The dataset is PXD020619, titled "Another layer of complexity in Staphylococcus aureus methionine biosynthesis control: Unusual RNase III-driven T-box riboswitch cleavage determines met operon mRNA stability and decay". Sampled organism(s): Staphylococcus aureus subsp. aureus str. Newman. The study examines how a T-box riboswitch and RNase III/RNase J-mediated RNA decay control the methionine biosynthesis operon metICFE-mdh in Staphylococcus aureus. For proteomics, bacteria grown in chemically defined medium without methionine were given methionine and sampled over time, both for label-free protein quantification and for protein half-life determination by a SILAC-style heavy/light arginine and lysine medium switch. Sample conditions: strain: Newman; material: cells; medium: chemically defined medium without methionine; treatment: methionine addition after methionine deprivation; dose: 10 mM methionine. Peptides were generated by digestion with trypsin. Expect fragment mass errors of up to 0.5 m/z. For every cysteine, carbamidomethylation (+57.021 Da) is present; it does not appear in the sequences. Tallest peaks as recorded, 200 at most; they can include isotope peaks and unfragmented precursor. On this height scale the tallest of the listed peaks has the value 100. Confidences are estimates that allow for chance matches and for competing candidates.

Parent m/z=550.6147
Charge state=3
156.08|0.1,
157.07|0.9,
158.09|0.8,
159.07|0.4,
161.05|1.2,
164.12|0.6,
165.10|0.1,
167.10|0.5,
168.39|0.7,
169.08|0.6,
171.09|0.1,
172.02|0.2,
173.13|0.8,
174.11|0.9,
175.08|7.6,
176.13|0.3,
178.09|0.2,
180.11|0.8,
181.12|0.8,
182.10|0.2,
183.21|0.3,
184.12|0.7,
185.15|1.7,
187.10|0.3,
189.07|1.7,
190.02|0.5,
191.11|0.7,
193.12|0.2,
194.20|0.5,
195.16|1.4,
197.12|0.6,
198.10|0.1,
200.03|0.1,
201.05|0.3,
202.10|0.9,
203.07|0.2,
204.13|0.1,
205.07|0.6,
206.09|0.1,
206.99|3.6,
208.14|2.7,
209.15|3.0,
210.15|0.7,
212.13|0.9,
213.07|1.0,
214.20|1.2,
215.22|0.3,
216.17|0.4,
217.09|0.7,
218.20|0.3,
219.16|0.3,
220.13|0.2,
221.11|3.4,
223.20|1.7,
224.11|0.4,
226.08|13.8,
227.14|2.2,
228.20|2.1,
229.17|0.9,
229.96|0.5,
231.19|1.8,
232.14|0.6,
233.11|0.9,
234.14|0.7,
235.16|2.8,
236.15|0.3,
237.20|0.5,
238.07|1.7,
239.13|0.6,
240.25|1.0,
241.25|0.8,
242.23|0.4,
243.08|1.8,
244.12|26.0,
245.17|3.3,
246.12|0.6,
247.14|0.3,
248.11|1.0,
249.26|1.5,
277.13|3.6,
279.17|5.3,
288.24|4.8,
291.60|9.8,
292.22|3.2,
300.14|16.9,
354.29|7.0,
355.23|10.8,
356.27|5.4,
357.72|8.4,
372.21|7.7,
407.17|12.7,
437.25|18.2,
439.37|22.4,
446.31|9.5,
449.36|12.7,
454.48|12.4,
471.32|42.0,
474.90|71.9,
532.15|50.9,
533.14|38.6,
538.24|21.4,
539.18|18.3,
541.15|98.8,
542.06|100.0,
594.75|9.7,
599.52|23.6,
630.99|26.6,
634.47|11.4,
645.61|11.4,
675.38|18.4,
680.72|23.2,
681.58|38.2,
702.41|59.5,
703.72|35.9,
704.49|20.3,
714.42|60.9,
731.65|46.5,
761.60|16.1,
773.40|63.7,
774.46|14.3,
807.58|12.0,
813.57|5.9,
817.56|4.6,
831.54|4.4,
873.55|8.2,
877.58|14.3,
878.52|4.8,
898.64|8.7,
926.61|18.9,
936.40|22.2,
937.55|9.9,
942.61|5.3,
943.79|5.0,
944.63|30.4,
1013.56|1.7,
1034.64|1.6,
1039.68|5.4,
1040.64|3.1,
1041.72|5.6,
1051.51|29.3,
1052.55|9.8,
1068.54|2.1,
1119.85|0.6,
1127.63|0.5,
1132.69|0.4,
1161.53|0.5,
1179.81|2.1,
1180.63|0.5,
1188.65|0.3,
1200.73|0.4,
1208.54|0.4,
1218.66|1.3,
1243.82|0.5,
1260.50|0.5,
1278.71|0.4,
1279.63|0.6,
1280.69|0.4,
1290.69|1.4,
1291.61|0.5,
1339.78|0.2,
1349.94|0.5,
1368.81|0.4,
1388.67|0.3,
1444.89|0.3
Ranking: {"GMVREEAYDKVQPK": "99%"}
Formula: C71H116N20O23S; Precursor error: -1.2 ppm; Matched intensity: 47%; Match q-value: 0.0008; Protein match: Adenylosuccinate lyase (purB, Q99SX9); Position in protein: 365-378; Organism: Staphylococcus aureus; Precursor neutral mass: 1648.822 Da; Residues whose order the peaks leave open: G1-M2, R4-E6, P13-K14
Peaks accounted for:
y(2) +PK 244.12
y(3) +Q 372.21
y(4) +V 471.32
y(5) +K 599.52
y(5)++ 300.14
y(6) +D 714.42
y(6)++ 357.72
y(7) +Y 877.58
y(7)++ 439.37
y(8)++ +A 474.90
y(11)++ +REE 681.58
y(12)++ +V 731.65
b(3) +GMV 288.24
b(6) +REE 702.41
b(7) +A 773.40
b(8) +Y 936.40
b(9) +D 1051.51
b(12)++ +KVQ 703.72
y(3)-H2O 354.29
y(3)-NH3 355.23
b(11)-H2O++ 630.99
b(7) isotope 774.46
y(7) isotope 878.52
b(8) isotope 937.55
b(9) isotope 1052.55